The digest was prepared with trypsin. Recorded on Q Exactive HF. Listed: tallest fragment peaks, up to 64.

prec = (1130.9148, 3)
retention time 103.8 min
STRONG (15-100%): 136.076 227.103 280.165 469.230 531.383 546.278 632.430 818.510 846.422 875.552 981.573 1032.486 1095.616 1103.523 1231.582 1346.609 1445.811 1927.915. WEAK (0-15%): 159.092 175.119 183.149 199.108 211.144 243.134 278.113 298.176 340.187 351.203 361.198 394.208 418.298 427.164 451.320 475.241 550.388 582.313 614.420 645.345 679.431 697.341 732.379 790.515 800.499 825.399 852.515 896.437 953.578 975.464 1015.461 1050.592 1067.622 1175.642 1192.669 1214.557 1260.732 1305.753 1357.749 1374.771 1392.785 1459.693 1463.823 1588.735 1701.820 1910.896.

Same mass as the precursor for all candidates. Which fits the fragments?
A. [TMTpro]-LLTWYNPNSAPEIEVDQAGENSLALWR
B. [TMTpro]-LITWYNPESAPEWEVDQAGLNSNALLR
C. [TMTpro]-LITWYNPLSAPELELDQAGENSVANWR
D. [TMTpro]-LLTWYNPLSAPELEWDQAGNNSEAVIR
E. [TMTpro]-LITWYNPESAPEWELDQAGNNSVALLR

Answer: C
b and y ions matched to peaks: 9 for A, 8 for B, 26 for C, 15 for D and 8 for E.

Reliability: confident
Identified fragments: 175.119 = y1; 361.198 = y2; 475.241 = y3; 546.278 = y4; 645.345 = y5; 732.379 = y6; 846.422 = y7; 975.464 = y8; 1032.486 = y9; 1103.523 = y10; 1231.582 = y11; 1346.609 = y12; 1459.693 = y13; 1588.735 = y14; 1701.820 = y15; 1927.915 = y17; 418.298 = b1; 531.383 = b2; 632.430 = b3; 818.510 = b4; 981.573 = b5; 1095.616 = b6; 1192.669 = b7; 1305.753 = b8; 1392.785 = b9; 1463.823 = b10; 1015.461 = y9-NH3; 1214.557 = y11-NH3; 1910.896 = y17-NH3; 614.420 = b3-H2O; 800.499 = b4-H2O; 1175.642 = b7-NH3; 1374.771 = b9-H2O; 1445.811 = b10-H2O; 790.515 = a4; 953.578 = a5; 1067.622 = a6; 183.149 = internal PL-CO; 199.108 = internal PE-CO; 211.144 = internal PL; 227.103 = internal PE; 243.134 = internal EL; 278.113 = internal YN; 280.165 = internal PLS-H2O; 298.176 = internal PLS; 340.187 = internal PEL; 469.230 = internal PELE; 582.313 = internal PELEL; 697.341 = internal PELELD; 136.076 = Y immonium; 159.092 = W immonium